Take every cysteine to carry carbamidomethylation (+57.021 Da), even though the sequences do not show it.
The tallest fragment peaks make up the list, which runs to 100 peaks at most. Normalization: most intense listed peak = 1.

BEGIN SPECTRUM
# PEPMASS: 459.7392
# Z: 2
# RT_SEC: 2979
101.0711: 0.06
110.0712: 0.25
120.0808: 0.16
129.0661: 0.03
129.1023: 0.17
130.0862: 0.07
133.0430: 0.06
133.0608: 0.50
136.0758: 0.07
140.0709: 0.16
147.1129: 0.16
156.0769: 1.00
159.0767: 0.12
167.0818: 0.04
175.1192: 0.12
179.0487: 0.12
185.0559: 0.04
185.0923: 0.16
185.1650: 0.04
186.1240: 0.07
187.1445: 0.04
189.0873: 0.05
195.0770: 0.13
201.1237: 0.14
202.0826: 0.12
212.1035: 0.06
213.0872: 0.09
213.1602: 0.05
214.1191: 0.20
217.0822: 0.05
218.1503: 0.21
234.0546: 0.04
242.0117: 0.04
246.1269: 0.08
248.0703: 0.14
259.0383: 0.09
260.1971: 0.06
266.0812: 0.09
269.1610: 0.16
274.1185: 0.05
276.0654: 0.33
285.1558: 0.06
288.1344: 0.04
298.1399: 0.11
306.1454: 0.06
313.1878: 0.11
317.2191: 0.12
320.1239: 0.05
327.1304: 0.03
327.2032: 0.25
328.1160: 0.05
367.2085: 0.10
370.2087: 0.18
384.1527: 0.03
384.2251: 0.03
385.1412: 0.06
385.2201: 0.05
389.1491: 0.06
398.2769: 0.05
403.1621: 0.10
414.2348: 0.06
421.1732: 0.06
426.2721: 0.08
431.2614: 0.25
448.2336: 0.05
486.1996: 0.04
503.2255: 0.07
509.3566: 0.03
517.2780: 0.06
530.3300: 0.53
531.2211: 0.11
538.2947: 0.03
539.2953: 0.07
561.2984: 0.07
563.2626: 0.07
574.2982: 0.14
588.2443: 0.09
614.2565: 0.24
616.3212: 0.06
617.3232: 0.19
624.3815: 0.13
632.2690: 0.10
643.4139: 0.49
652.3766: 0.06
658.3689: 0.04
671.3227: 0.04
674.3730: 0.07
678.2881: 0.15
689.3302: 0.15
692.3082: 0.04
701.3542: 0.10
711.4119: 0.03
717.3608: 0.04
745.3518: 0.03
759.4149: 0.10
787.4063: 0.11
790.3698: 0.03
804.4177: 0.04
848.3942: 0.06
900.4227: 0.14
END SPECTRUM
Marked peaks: 147.11 is y1 +K, 218.15 is y2 +A, 317.22 is y3 +V, 431.26 is y4 +N, 530.33 is y5 +V, 643.41 is y6 +L, 276.07 is b2 +DC, 389.15 is b3 +L, 129.10 is y1-18, 130.09 is y1-17, 201.12 is y2-17, 414.23 is y4-17, 248.07 is a2, 285.16 is internal-NVA, 313.19 is internal-VNV, 327.20 is internal-LVN, 384.23 is internal-VNVA, 426.27 is internal-LVNV, 133.04 is C(cam) immonium
Candidate peptides:
1) DCLVNVAK	99%
Chemical formula: C38H67N11O13S
Calculated monoisotopic mass: 917.4641 Da
Explained intensity: 29%
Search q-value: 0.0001
Protein: T-complex protein 1 subunit alpha (g.16497, A0A1B6G8J9)
Neutral mass: 917.464 Da

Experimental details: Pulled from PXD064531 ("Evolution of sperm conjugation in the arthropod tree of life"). Conditions of this sample: organism: Cuerna striata; material: spermatostyles (pooled from several males); extract: SDS-PAGE gel slice, in-gel tryptic digest; fraction: gel slice 2. Protein digestion was performed with trypsin. Run on Orbitrap Fusion Lumos.